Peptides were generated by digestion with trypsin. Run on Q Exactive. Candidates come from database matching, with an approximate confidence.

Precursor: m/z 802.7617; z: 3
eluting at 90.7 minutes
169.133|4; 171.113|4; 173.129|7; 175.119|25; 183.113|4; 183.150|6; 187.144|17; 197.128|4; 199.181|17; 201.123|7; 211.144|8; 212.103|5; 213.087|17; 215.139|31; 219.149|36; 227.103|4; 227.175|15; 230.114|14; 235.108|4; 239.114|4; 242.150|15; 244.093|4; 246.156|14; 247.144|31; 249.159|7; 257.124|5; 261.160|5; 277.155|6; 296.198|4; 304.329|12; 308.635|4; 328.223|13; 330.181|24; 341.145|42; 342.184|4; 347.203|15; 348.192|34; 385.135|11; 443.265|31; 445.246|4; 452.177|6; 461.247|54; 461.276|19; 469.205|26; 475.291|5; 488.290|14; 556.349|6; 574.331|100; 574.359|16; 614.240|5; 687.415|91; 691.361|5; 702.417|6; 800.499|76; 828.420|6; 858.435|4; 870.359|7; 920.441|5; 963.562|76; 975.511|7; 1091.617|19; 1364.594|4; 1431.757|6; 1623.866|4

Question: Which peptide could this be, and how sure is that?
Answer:
  FVTLLQGDTPDQQYLILNTAR (prob. 0.99)

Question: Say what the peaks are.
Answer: 574.331: y5 | 687.415: y6 | 800.499: y7 | 963.562: y8 | 461.247: y4 | 341.145: internal PDQ | 219.149: a2 | 348.192: b3 | 215.139: internal TL | 247.144: b2 | 443.265: b4-18 | 469.205: internal PDQQ | 175.119: y1 | 330.181: b3-18 | 1091.617: y9 | 461.276: b4 | 213.087: internal PD | 187.144: internal TL-28 | 199.181: internal LL-28 | 574.359: b5 | 242.150: internal LQ | 347.203: y3 | 227.175: internal LL | 246.156: y2 | 328.223: internal TLL | 975.511: b9 | 173.129: internal VT-28 | 201.123: internal VT | 249.159: internal YL-28 | 277.155: internal YL | 556.349: b5-18 | 702.417: b6 | 1431.757: y12 | 257.124: internal QQ | 197.128: internal TL-18 | 244.093: internal DQ | 183.113: internal VT-18

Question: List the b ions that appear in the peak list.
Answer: b2, b3, b4, b5, b6 and b9.

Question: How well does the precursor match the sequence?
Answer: The error is +1.7 ppm, given a calculated m/z of 802.7603.

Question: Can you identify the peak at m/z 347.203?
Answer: m/z 347.203 is due to y3, that is, the last 3 residues (TAR), charge 1+.